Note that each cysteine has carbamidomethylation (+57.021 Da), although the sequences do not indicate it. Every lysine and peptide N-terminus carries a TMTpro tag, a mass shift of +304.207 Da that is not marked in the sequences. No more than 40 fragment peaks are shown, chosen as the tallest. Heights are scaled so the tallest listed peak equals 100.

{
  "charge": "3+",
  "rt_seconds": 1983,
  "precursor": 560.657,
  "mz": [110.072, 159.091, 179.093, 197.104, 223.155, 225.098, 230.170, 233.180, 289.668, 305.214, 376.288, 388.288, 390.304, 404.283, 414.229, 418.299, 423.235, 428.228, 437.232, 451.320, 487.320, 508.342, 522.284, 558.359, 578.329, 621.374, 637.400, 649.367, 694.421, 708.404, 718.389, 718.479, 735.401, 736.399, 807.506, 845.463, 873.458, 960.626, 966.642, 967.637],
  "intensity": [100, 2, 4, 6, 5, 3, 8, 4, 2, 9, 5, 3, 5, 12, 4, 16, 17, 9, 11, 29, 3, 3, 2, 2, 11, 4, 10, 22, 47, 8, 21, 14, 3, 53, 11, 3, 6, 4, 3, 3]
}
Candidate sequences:
  ICASHIGWK: very strong
Molecular formula: C64[13C]14H124N16[15N]4O18S | Monoisotopic mass: 1678.9474 Da | Matched intensity: 80% | Organism: Homo sapiens | Order not fixed by the main ion series: none
Ions assigned: {"110.072": "Imm-H", "159.091": "Imm-W", "197.104": "internal SH-CO", "225.098": "internal SH", "305.214": "tag ion", "390.304": "a1", "418.299": "b1", "428.228": "b5-H2O++", "437.232": "b5++", "451.320": "y1", "522.284": "b7++", "578.329": "b2", "621.374": "a3", "637.400": "y2", "649.367": "b3", "694.421": "y3", "708.404": "a4", "718.389": "b4-H2O", "736.399": "b4", "807.506": "y4", "845.463": "a5", "873.458": "b5"}

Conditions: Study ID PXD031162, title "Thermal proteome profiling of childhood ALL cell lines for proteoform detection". This one is from Homo sapiens. Protease for the digest: trypsin. Acquisition details: instrument Q Exactive HF, fragmentation HCD.